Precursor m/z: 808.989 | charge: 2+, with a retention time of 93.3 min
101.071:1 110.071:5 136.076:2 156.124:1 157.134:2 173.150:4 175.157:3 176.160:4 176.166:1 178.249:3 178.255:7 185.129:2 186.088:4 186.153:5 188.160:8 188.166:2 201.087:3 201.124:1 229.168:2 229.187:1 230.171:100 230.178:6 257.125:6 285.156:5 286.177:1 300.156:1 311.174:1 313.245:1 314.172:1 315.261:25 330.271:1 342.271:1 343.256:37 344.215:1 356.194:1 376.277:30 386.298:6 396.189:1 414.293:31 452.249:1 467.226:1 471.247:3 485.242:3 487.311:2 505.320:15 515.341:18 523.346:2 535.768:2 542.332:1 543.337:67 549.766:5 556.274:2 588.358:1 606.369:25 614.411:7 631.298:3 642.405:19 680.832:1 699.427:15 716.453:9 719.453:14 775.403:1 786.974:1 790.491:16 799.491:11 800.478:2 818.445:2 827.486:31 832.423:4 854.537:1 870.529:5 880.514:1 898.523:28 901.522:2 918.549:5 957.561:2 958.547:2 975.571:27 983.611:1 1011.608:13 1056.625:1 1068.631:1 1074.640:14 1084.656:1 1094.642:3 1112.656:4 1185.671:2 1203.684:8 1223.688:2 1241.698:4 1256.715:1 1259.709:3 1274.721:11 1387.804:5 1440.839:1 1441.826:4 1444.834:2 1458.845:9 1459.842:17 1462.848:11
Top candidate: [TMT6plex]-LAEVGQALTEK[TMT6plex]
Chance of being right: 99%
PTMs: a TMT 6/10/11-plex tag on the N-terminus and a TMT 6/10/11-plex tag on K11
Share of listed intensity explained: 80%
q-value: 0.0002
Source protein: Methyl-accepting chemotaxis sensory transducer (Dhaf_1521, B8FP48)
Ions assigned: 101.071 immonium Q, 157.134 internal AL-CO, 185.129 internal AL, 186.088 internal GQ, 201.087 internal AE, 230.171 whole tag, 257.125 internal GQA, 285.156 internal VGQ, 286.177 internal ALT, 300.156 internal AEV, 315.261 a(1), 343.256 b(1), 356.194 internal VGQA, 376.277 y(1), 386.298 a(2), 414.293 b(2), 487.311 y(2)-H2O, 505.320 y(2), 515.341 a(3), 543.337 b(3), 588.358 y(3)-H2O, 606.369 y(3), 614.411 a(4), 642.405 b(4), 699.427 b(5), 719.453 y(4), 790.491 y(5), 799.491 a(6), 800.478 precursor-NH3++, 827.486 b(6), 870.529 a(7), 880.514 b(7)-H2O, 898.523 b(7), 901.522 y(6)-NH3, 918.549 y(6), 957.561 y(7)-H2O, 958.547 y(7)-NH3, 975.571 y(7), 983.611 a(8), 1011.608 b(8), 1056.625 y(8)-H2O, 1074.640 y(8), 1084.656 a(9), 1094.642 b(9)-H2O, 1112.656 b(9), 1185.671 y(9)-H2O, 1203.684 y(9), 1223.688 b(10)-H2O, 1241.698 b(10), 1256.715 y(10)-H2O, 1274.721 y(10)

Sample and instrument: This sample is of Desulfitobacterium hafniense DCB-2 origin. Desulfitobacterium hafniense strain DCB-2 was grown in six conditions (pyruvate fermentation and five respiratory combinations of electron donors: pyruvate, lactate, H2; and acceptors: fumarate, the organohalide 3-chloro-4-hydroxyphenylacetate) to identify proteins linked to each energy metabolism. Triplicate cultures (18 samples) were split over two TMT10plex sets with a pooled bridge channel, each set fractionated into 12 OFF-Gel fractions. The sample: strain: DCB-2; material: cells; extract: OFF-Gel peptide fraction; fraction: 02. Digestion: trypsin. Acquisition details: instrument Orbitrap Fusion Lumos, fragmentation HCD.